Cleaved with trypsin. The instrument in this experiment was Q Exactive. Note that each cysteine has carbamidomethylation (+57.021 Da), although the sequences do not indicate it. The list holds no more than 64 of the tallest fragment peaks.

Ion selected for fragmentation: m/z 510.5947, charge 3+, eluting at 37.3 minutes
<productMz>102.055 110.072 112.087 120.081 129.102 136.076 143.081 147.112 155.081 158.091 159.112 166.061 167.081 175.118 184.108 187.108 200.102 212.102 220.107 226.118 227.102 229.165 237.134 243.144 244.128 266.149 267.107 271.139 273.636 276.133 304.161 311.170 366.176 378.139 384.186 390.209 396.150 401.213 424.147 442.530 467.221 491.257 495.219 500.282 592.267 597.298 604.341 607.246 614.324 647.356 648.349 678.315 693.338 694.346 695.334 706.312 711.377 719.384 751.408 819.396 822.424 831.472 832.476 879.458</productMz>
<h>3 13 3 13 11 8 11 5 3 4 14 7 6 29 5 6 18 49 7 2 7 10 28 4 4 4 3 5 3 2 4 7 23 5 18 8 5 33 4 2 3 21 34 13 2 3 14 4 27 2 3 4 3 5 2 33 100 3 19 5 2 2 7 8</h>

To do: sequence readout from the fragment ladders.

Charge 3+ and m/z 510.5947 put the neutral mass of the precursor at 1528.762 Da.

y ions: C-terminus first, starting mass water plus a proton (19.018):
y1 175.118: +156.100 = R
y2 304.161: +129.043 = E
y3 401.213: +97.052 = P
y4 500.282: +99.069 = V
y5 614.324: +114.042 = N
y6 711.377: +97.053 = P
What remains between the final y ion and the whole peptide (MH+)? 818.39 = a gap, left open

The b ions, taken from the N-terminus, build up from a proton (1.007):
b2 237.134: +236.127 = a gap, perhaps H + V
b3 366.176: +129.042 = E
b4 495.219: +129.043 = E
b5 592.267: +97.048 = P
b6 706.312: +114.045 = N
b7 819.396: +113.084 = L/I

Combined: (236.127 Da)EEPNLPNVPER. These steps give only the mass of each gap. L stands for leucine or isoleucine, which have the same mass.

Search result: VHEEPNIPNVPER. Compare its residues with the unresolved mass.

- VH: calculated 236.127, observed 236.127
The peptide's calculated mass is 1528.763 Da.

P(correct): 99%
Fragment matches: imm E at 102.055; imm H at 110.072; imm R-NH3 at 112.087; y1-NH3 at 158.091; y1 at 175.118; int(PN-CO) at 184.108; int(PN) at 212.102; int(EP) at 227.102; b2 at 237.134; int(HE) at 267.107; y2 at 304.161; int(PNV) at 311.170; b3 at 366.176; int(HEE-H2O) at 378.139; y3-NH3 at 384.186; int(HEE) at 396.150; y3 at 401.213; a4 at 467.221; b4 at 495.219; y4 at 500.282; b5 at 592.267; y5-NH3 at 597.298; y5 at 614.324; a6 at 678.315; y6-NH3 at 694.346; b6 at 706.312; y6 at 711.377; b7 at 819.396
Likely interfering peptide: AAGAFITGTGR/2 at m/z 511.27, with b2 at 143.081; b3 at 200.102; b4 at 271.139; y4 at 390.209; y5 at 491.257; y6 at 604.341; y7 at 751.408